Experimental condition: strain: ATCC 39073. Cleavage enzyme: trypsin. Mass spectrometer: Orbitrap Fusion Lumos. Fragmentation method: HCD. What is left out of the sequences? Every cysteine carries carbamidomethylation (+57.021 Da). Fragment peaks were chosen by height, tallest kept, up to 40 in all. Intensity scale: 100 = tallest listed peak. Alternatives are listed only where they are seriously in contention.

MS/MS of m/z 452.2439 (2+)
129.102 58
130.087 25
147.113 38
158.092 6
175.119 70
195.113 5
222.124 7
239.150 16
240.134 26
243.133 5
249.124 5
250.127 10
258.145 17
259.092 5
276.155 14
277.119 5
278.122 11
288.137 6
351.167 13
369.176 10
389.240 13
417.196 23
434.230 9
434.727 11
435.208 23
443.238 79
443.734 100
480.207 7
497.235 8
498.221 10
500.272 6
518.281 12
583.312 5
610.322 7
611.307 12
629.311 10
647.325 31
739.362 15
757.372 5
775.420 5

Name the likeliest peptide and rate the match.
QKEELEK 0.99

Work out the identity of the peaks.
y1 147.113 | y2 276.155 | y3 389.240 | y4 518.281 | y5 647.325 | y6 775.420 | b6 757.372 | y1-H2O 129.102 | y1-NH3 130.087 | y2-H2O 258.145 | y4-H2O 500.272 | y5-H2O 629.311 | b2-H2O 239.150 | b2-NH3 240.134 | b3-NH3 369.176 | b4-H2O 497.235 | b4-NH3 498.221 | b4-H2O^2 249.124 | b5-H2O 610.322 | b5-NH3 611.307 | b6-H2O 739.362 | p-H2O^2 443.238 | p-NH3^2 443.734 | internal-EL 243.133 | internal-EE 259.092

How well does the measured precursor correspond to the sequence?
By calculation the m/z is 452.2427, which means an error of +2.6 ppm.

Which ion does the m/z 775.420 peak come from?
The peak at m/z 775.420 is assigned to y6, which represents the last 6 residues (KEELEK), charge 1+.

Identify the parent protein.
CRISPR-associated helicase, Cas3 family (Moth_1729, Q2RHQ9), residues 560 to 566 (not unique: other genes encoding it, 1).